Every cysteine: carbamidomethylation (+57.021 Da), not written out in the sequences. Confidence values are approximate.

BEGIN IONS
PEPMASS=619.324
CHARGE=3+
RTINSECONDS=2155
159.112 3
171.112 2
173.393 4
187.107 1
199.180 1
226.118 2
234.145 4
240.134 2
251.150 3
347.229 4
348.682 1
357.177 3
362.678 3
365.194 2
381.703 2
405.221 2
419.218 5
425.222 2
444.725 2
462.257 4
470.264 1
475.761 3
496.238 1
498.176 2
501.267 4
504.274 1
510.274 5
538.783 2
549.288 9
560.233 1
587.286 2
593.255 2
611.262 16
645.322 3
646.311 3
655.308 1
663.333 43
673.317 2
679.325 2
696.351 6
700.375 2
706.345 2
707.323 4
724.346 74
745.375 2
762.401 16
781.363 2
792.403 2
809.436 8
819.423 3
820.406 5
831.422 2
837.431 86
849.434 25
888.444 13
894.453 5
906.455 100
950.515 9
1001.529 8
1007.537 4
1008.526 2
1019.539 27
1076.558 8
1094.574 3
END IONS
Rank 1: IHNMDLLLGSVNSDLSK
Probability correct: 99%
Chemical formula: C79H134N22O27S; Calculated mass: 1854.9509 Da; Share of listed intensity explained: 93%; Bonds covered: 14 of 16; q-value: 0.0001; Protein: Uncharacterized protein (FEAC_24890, A0A0D8FRP0); Protein positions: 174-190
Fragment assignments: {"y9": 906.455, "b7": 837.431, "b6": 724.346, "y6": 663.333, "y10": 1019.539, "y8": 849.434, "y7": 762.401, "b5": 611.262, "y9-18": 888.444, "b8": 950.515, "y5": 549.288, "a7": 809.436, "b10-18": 1076.558, "y10-18": 1001.529, "a6": 696.351, "y10^2": 510.274, "b7-17": 820.406, "b7^2": 419.218, "y4": 462.257, "y10-18^2": 501.267, "y3": 347.229, "b9": 1007.537, "y2": 234.145, "b6-17": 707.323, "y6-17": 646.311, "b6^2": 362.678, "b8^2": 475.761, "b2": 251.150, "b10": 1094.574, "y6-18": 645.322, "SV-28 internal": 159.112, "b7-18": 819.423, "y9-18^2": 444.725, "HNMD internal": 498.176, "b5-18": 593.255, "b3": 365.194, "y8-18": 831.422, "y7-17": 745.375, "b10-18^2": 538.783, "LG internal": 171.112, "y7^2": 381.703, "y8^2": 425.222, "b9^2": 504.274, "b4": 496.238, "SV internal": 187.107}

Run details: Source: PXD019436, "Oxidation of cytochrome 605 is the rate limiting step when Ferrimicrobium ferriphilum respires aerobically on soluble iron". Taxonomy: Ferrimicrobium acidiphilum DSM 19497. Experimental condition: run type: fraction series; strain: DSM 19497; material: cells; fraction: basic reverse phase fraction 05. Proteolytic enzyme: trypsin. Recorded with HCD fragmentation (instrument: Orbitrap Fusion).